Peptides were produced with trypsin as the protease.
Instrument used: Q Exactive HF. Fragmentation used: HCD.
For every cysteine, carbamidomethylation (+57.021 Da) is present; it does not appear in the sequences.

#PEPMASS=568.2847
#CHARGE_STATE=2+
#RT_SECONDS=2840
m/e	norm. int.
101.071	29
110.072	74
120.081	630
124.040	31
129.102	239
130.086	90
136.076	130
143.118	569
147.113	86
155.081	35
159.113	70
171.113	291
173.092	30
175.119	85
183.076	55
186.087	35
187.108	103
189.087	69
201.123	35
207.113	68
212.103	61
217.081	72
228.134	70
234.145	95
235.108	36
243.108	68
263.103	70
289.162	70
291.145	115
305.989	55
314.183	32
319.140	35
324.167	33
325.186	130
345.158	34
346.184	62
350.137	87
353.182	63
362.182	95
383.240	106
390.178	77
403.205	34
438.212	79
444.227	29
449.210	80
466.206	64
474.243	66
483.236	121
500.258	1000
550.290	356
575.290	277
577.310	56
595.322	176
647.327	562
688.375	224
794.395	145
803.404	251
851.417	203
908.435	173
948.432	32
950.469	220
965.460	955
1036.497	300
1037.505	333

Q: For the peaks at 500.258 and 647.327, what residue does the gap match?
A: Observed difference: 147.069. Matching residue: phenylalanine (F). Residue mass: 147.068.

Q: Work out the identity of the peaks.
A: 175.119 y1 +R | 289.162 y3 +GG | 403.205 y4 +N | 500.258 y5 +P | 647.327 y6 +F | 324.167 y6++ | 794.395 y7 +F | 851.417 y8 +G | 908.435 y9 +G | 965.460 y10 +G | 483.236 y10++ | 1036.497 y11 +A | 171.113 b2 +VA | 228.134 b3 +G | 948.432 y10-NH3 | 143.118 a2 | 186.087 AGG internal | 212.103 PN internal | 243.108 AGGG internal | 319.140 GGGF internal | 120.081 imm F | 1037.505 y11 13C

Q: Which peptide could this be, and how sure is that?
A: VAGGGFFPNGGR
Confidence in the match: 0.99

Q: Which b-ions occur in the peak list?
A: b2 and b3.